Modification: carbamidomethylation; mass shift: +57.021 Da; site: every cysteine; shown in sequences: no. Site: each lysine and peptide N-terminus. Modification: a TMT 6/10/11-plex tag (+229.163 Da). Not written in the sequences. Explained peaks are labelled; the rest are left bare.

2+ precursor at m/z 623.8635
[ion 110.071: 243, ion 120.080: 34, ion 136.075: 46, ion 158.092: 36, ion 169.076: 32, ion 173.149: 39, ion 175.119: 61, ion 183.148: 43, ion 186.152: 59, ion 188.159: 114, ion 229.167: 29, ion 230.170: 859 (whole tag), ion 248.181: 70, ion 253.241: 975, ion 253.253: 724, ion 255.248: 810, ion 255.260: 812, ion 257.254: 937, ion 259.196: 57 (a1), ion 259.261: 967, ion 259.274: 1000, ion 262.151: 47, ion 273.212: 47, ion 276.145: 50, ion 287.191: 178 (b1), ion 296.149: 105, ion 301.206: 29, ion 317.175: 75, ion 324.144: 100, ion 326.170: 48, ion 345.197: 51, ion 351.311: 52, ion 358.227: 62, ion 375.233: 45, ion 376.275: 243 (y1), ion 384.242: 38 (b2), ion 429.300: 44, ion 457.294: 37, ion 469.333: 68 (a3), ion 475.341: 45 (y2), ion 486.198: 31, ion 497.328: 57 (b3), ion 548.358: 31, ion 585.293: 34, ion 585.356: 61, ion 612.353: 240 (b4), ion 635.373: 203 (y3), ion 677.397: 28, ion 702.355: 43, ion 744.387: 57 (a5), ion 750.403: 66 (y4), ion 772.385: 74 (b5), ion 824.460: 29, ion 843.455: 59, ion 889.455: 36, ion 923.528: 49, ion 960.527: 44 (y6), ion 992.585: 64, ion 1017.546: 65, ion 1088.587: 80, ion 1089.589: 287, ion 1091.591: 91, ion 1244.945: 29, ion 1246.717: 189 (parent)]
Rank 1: GPIDCVK
Estimated confidence: 0.90
PTMs: only the fixed ones
Theoretical neutral mass: 1245.7157 Da
Precursor error: -2.6 ppm
Matched intensity: 21%
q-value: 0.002
Protein's organism: Mytilus galloprovincialis
Observed mass: 1245.712 Da
Residues whose order the peaks leave open: none

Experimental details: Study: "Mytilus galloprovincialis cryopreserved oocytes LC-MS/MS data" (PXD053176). The origin of the sample is Mytilus galloprovincialis. The study tests how two cryoprotectants, dimethyl sulfoxide and ethylene glycol, affect Mediterranean mussel oocytes, either alone with flash freezing or followed by monitored slow freezing, against seawater controls. Oocytes from four females were split into five treatments. The 20 samples were TMT-labelled and pooled, so each run holds a mix of conditions. Recorded for this sample: material: oocytes; multiplexed conditions: seawater control, DMSO 1.5 M, ethylene glycol 1.5 M, each cryoprotectant with flash freezing or monitored slow freezing; fraction: 5. The sample was digested using trypsin. The instrument was LTQ Orbitrap Elite.